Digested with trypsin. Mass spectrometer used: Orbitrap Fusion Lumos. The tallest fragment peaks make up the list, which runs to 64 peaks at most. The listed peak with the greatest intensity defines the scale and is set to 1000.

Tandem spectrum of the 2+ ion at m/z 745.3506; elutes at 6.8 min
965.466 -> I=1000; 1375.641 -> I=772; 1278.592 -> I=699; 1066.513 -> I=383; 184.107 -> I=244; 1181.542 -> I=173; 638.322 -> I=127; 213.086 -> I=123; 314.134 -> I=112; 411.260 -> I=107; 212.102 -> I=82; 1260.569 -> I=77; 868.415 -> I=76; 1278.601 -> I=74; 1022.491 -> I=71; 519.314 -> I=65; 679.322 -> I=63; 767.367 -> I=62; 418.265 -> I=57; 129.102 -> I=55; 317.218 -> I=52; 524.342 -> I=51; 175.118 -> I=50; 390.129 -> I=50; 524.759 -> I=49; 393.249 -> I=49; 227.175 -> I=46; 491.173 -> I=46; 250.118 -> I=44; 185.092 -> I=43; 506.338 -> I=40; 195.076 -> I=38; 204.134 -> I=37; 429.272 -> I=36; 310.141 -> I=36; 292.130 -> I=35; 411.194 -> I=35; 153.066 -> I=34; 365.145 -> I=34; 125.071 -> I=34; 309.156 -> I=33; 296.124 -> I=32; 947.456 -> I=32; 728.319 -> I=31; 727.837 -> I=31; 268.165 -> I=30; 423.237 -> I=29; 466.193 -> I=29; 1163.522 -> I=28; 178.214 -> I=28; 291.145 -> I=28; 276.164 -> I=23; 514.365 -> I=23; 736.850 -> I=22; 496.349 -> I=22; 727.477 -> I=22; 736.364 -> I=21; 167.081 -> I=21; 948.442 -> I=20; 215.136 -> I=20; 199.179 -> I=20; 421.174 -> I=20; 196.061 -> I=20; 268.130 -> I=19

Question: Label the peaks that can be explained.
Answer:
175.118 y1
276.164 y2
423.237 y3
638.322 y5
767.367 y6
868.415 y7
965.466 y8
1066.513 y9
1181.542 y10
1278.592 y11
1375.641 y12
212.102 b2
309.156 b3
947.456 y8-H2O
948.442 y8-NH3
524.759 y9-H2O²⁺
1163.522 y10-H2O
679.322 y12-H2O²⁺
195.076 b2-NH3
291.145 b3-H2O
292.130 b3-NH3
184.107 a2
185.092 int. PD-CO
213.086 int. PD
296.124 int. PDT-H2O
310.141 int. PPD
314.134 int. PDT

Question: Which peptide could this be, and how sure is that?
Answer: NPPDTPTESQFTR (0.99)

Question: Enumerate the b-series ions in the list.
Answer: b2 and b3.